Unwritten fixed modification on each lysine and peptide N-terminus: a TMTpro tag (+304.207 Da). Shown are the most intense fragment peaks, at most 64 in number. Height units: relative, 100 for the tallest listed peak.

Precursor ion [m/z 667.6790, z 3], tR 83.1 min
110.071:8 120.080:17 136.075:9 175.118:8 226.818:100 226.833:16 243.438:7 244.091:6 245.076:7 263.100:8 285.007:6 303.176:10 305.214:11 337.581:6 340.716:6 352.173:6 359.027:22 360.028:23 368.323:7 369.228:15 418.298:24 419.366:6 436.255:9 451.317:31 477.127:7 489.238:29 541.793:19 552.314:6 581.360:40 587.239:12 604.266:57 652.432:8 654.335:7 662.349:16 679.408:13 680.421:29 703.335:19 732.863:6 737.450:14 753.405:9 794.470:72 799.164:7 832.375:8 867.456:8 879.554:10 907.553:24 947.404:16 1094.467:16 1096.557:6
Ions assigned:
ion	m/z
b5	794.470
y5	604.266
b2	581.360
y4	489.238
b3	680.421
b6	907.553
b1	418.298
y6	703.335
immonium F	120.080
y8	947.404
y9	1094.467
b4	737.450
y5-NH3	587.239
whole tag	305.214
y2	303.176
a6	879.554
immonium Y	136.075
y7	832.375
y1	175.118
internal-FD	263.100
a3	652.432
internal-DE	245.076
y6++	352.173
Best candidate: LYVGGIFDEVN(+0.98)GEQR
P(correct): 0.99
Mods: deamidation on N11 | Formula: C83[13C]7H138N20[15N]2O29 | Monoisotopic mass: 2000.0176 Da | Precursor error: -1.2 ppm | Intensity explained: 55% | Bonds covered: 13 of 14 | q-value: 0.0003 | Protein: Uncharacterized protein (Bd1355, Q6MNA5) | Taxon: Bdellovibrio bacteriovorus | Observed mass: 2000.015 Da

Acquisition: The proteins underwent trypsin digestion. Recorded on Orbitrap Fusion Lumos.